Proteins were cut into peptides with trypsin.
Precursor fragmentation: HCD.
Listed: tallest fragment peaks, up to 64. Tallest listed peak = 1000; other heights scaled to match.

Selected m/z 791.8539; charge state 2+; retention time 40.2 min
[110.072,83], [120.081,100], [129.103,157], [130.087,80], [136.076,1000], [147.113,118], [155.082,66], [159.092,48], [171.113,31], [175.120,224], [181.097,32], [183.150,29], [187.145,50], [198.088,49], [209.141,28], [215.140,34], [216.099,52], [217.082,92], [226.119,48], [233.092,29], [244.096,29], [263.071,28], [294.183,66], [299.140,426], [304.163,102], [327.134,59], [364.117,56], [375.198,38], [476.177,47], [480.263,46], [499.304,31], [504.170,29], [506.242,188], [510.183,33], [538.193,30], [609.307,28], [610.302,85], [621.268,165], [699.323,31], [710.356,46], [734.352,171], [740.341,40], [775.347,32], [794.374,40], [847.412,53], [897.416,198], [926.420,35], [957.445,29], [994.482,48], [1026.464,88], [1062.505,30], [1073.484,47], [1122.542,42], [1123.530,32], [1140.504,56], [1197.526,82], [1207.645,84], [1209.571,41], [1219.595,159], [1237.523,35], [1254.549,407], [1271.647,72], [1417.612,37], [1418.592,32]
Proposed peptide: TDM(ox)PGAFHTEWFK [0.99]
Mods: oxidation on M3; Molecular formula: C73H99N17O21S; Bond coverage: 10 of 12; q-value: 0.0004
Explained peaks:
110.07,imm. H
120.08,imm. F
129.10,y1-H2O
130.09,y1-NH3
147.11,y1
159.09,imm. W
217.08,b2
226.12,PGA internal
294.18,y2
364.12,b3
480.26,y3
609.31,y4
610.30,y10++
710.36,y5
847.41,y6
994.48,y7
1122.54,y9
1219.60,y10
1418.59,b12-H2O
Likely also present: YYGGNEYIDMAER/2 at m/z 790.84, with y1 175.12, y2 304.16, b2 327.13, y3 375.20, y4 506.24, y5 621.27, y6 734.35, y7 897.42, y8 1026.46, y9 1140.50, y10 1197.53, y11 1254.55, y12 1417.61